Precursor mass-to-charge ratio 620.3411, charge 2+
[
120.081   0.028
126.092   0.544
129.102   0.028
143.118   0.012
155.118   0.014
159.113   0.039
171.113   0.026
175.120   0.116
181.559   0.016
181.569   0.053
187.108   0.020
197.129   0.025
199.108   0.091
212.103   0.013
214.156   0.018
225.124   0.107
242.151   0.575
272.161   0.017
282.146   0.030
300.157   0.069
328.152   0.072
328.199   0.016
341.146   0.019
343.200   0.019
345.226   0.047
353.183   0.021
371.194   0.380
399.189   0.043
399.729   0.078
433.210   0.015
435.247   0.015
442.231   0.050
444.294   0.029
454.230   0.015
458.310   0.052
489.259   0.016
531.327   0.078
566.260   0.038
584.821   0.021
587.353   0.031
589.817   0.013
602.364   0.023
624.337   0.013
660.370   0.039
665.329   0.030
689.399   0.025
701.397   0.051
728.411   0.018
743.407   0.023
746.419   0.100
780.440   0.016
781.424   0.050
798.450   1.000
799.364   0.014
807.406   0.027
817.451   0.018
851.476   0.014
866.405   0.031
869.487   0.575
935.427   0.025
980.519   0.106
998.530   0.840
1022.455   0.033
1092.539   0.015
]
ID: AK(+42.01)EAPNELK(+42.01)R (good, 90%)
Modified residues: acetylation on K2 and acetylation on K9; Elemental formula: C53H90N16O18; Intensity explained: 82%; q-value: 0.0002; Order not fixed by the main ion series: none
Peaks accounted for: 126.092 Imm-K(ac)-17, 143.118 Imm-K(ac), 175.120 y1, 212.103 internal-PN, 214.156 a2, 225.124 b2-17, 242.151 b2, 272.161 internal-K(+42.01)E-28, 282.146 internal-K(+42.01)E-18, 300.157 internal-K(+42.01)E, 328.199 y2-17, 341.146 internal-PNE, 343.200 a3, 345.226 y2, 353.183 b3-18, 371.194 b3, 399.729 y6^2, 435.247 y7^2, 442.231 b4, 454.230 internal-PNEL, 458.310 y3, 584.821 y9^2, 587.353 y4, 624.337 internal-PNELK(+42.01), 701.397 y5, 780.440 y6-18, 781.424 y6-17, 798.450 y6, 851.476 y7-18, 869.487 y7, 980.519 y8-18, 998.530 y8

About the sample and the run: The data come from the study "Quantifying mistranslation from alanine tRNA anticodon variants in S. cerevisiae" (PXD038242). Biological source: Saccharomyces cerevisiae. The sample: material: cells; medium: medium lacking leucine and uracil. Protease for the digest: trypsin. Spectra from Orbitrap Eclipse, fragmentation method HCD.